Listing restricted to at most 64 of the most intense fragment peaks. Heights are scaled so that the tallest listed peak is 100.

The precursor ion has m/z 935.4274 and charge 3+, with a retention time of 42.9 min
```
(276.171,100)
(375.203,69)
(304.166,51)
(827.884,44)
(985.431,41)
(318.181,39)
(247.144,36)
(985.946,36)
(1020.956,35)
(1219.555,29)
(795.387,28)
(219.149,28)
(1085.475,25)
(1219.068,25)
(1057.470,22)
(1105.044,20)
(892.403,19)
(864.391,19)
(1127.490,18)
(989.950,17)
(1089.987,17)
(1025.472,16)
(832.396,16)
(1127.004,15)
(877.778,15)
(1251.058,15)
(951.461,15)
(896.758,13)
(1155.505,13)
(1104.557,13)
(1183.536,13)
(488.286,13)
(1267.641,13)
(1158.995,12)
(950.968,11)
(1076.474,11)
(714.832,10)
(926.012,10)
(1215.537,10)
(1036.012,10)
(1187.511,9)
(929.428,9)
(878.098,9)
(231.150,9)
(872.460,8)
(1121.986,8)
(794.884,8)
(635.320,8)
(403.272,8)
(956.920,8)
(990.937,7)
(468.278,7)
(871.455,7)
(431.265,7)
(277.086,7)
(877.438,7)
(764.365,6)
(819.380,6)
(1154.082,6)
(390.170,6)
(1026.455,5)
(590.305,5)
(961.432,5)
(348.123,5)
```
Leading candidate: [Carbamidomethyl]-FVALM[Oxidation]EAGEEPESEAAMAAAEEHRR
Estimated confidence: 40%
Not ruled out: other (60%)
Ion assignments: [(276.171, "a2"), (277.086, "M[Oxidation]E internal"), (304.166, "b2"), (348.123, "M[Oxidation]EA internal"), (375.203, "b3"), (390.170, "LM[Oxidation]E internal"), (468.278, "y3"), (488.286, "b4"), (635.320, "b5"), (714.832, "y13^2"), (764.365, "b6"), (827.884, "y15^2"), (892.403, "y16^2"), (929.428, "precursor-H2O^3"), (956.920, "y17^2"), (985.431, "y18^2"), (1020.956, "y19^2"), (1076.474, "y20-H2O^2"), (1085.475, "y20^2"), (1158.995, "y21^2"), (1183.536, "y22-CH4SO^2"), (1215.537, "y22^2"), (1251.058, "y23^2")]

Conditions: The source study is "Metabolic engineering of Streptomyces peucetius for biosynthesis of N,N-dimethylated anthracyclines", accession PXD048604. Sample: Streptomyces peucetius subsp. caesius. Proteins were proteolysed with trypsin. The measurements used Q Exactive HF as the mass spectrometer and HCD for fragmentation.